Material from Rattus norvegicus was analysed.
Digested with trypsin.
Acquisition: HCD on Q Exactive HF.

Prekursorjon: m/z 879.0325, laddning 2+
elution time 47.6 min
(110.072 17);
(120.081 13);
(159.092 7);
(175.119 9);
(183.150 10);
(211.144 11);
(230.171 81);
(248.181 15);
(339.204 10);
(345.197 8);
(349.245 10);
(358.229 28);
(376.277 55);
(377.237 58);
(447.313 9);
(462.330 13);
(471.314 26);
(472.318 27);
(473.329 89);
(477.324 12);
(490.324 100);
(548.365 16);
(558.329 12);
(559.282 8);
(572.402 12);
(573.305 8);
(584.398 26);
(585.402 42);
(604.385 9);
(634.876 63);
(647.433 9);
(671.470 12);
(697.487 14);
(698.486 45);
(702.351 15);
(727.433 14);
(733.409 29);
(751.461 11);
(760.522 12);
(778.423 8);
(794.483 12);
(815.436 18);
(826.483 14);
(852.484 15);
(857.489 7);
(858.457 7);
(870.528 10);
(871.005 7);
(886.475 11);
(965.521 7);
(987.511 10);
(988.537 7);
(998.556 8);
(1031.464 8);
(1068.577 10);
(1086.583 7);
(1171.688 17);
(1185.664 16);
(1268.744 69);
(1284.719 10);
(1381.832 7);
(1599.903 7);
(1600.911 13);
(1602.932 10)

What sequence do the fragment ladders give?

The precursor at m/z 879.0325, charge 2+, has a neutral mass of 1756.050 Da.

For the y series, read from the C-terminus and start from water plus a proton (19.018):
y1 376.277: +357.259 = K(+229.16)
y2 473.329: +97.052 = P
y3 572.402: +99.073 = V
y4 671.470: +99.068 = V
Last y ion to whole peptide (MH+): 1085.59 = unidentified residues

b series (read from the N-terminus; start 1.007, a proton):
b1 345.197: +344.190 = D with the terminal +229.16
b3 573.305: +228.108 = a gap that fits D + L/I, or E + V, or M + P (order open)
b4 702.351: +129.046 = E
b5 815.436: +113.085 = L/I
b6 886.475: +71.039 = A
b7 987.511: +101.036 = T
b8 1086.583: +99.072 = V
b9 1185.664: +99.081 = V
b10 1284.719: +99.055 = V
The last b ion falls 454.33 short of MH+ minus water, which corresponds to a gap that fits K(+229.16) + P (order open)

Sequence with mass gaps: (+229.16)-D[gap 228.108]ELATVVVPK(+229.16). Each L may be isoleucine.

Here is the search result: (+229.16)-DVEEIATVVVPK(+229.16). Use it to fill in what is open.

Gap 228.108 -> VE (228.111)
Peptide mass: 1756.039 Da (calculated).

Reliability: 99%
Fragment ions: cleaved tag (230.171); b1 (345.197); y1 (376.277); y2 (473.329); y3 (572.402); b3 (573.305); y4 (671.470); b4 (702.351); b5 (815.436); p-NH3^2+ (870.528); b6 (886.475); b7 (987.511); b8-H2O (1068.577); b8 (1086.583); b9 (1185.664); b10 (1284.719)